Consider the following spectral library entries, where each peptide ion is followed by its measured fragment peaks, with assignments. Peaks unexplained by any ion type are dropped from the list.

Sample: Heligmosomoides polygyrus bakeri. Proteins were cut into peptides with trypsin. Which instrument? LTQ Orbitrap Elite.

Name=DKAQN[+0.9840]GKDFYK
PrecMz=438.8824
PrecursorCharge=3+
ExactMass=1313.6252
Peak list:
120.080;6 (imm. F)
129.101;100 (y1-H2O)
136.075;20 (imm. Y)
147.112;27 (y1)
200.102;15 (int. AQ)
226.118;22 (b2-H2O)
244.127;14 (b2)
297.154;7 (b3-H2O)
310.176;12 (y2)
350.687;4 (y5^2)
379.198;48 (y6^2)
400.540;31 (y10^3)
429.697;8 (b8^2)
432.881;40 (parent-H2O^3)
436.712;21 (y7^2)
443.225;7 (b4)
457.245;11 (y3)
492.229;26 (y8-NH3^2)
500.741;8 (y8^2)
503.235;7 (b9^2)
527.257;9 (y9-H2O^2)
536.260;43 (y9^2)
558.253;9 (b5)
572.273;23 (y4)
757.389;9 (y6)
872.416;30 (y7)
//
P(correct): 0.99

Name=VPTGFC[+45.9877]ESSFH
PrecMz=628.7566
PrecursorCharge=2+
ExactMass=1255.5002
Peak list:
110.071;14 (imm. H)
120.080;19 (imm. F)
156.076;44 (y1)
169.133;20 (a2)
171.112;17 (int. PT-CO)
197.128;18 (b2)
199.108;20 (int. PT)
207.113;68 (int. SF-CO)
235.108;15 (int. SF)
256.129;5 (int. PTG)
303.145;10 (y2)
390.178;6 (y3)
403.199;6 (int. PTGF)
477.210;9 (y4)
570.221;8 (y10-H2O^2)
579.224;100 (y10^2)
606.253;6 (y5)
755.249;18 (y6)
902.317;8 (y7)
959.339;34 (y8)
1060.387;42 (y9)
1157.440;9 (y10)
//
P(correct): 0.99

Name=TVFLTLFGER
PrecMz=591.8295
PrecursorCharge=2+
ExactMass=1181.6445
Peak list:
120.080;54 (imm. F)
173.128;100 (a2)
201.123;51 (b2)
348.192;20 (b3)
361.185;10 (y3)
508.252;19 (y4)
621.336;17 (y5)
722.384;54 (y6)
835.468;32 (y7)
982.536;83 (y8)
//
P(correct): 0.99

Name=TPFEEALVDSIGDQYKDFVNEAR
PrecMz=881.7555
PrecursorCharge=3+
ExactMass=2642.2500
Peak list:
120.080;21 (imm. F)
171.112;27 (a2)
199.108;28 (b2)
246.155;18 (y2)
277.118;10 (int. FE)
346.176;20 (b3)
374.172;13 (int. PFE)
475.219;27 (b4)
489.244;12 (y4)
503.215;10 (int. PFEE)
588.310;7 (y5)
604.260;19 (b5)
635.316;9 (y10^2)
675.299;20 (b6)
687.335;7 (int. PFEEAL)
692.831;8 (y11^2)
721.340;27 (y12^2)
735.380;14 (y6)
777.881;10 (y13^2)
788.384;16 (b7)
821.399;41 (y14^2)
848.074;100 (y22^3)
850.405;26 (y7)
875.754;39 (parent-H2O^3)
878.913;69 (y15^2)
887.450;9 (b8)
928.446;88 (y16^2)
978.501;16 (y8)
984.987;80 (y17^2)
1002.480;9 (b9)
1020.505;86 (y18^2)
1076.021;12 (y19-H2O^2)
1085.026;82 (y19^2)
1141.556;16 (y9)
1149.547;73 (y20^2)
1223.082;77 (y21^2)
1269.619;8 (y10)
1441.670;18 (y12)
//
P(correct): 0.99

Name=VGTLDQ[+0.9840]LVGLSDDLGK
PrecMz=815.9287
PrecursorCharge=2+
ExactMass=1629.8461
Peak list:
129.100;14 (a2)
147.112;16 (y1)
187.144;15 (int. TL-CO)
204.134;12 (y2)
215.138;25 (int. TL)
229.117;10 (int. LD)
258.145;26 (b3)
383.265;10 (int. LVGL)
486.258;11 (b5)
597.286;11 (b6-H2O)
634.305;26 (y6)
700.389;13 (a7)
728.384;19 (b7)
804.410;100 (y8)
903.479;61 (y9)
1016.559;30 (y10)
1145.602;20 (y11)
1260.634;36 (y12)
//
P(correct): 0.99